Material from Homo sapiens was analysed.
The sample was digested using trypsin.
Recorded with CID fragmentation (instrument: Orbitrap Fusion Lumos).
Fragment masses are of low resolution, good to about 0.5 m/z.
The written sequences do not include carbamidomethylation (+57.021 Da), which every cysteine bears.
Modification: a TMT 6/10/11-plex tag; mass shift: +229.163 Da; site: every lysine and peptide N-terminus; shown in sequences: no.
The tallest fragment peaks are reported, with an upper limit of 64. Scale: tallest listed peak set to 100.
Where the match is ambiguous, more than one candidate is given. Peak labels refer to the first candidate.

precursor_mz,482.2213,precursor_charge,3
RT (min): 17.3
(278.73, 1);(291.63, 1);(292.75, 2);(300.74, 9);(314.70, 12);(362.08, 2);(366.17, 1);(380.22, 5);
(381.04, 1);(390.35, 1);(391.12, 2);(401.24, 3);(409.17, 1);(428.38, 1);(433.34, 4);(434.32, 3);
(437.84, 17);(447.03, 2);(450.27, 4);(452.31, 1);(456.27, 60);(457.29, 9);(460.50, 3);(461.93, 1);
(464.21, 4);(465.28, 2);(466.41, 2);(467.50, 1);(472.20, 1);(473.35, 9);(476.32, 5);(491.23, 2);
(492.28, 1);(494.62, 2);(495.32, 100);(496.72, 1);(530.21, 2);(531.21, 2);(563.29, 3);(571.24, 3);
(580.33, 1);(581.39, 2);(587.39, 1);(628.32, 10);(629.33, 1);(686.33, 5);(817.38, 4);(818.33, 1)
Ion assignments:
m/z 456.27: y4
m/z 571.24: y5 +D
m/z 686.33: y6 +D
m/z 817.38: y7 +M
m/z 491.23: b2 +CT
m/z 628.32: b3 +H
m/z 314.70: b3++
m/z 380.22: b4++ +M
m/z 437.84: b5++ +D
m/z 495.32: b6++ +D
m/z 473.35: b2-H2O
m/z 476.32: p-H2O+++
m/z 457.29: y4 isotope
m/z 629.33: b3 isotope
m/z 818.33: y7 isotope
Peptide call: CTHMDDPSPR
P(correct): 99%
Formula: C55[13C]4H94N17[15N]O20S2; Theoretical neutral mass: 1443.6438 Da; Bond coverage: 5 of 9; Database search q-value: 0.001; Taxon: Homo sapiens; Peptide ends: one end was not made by the enzyme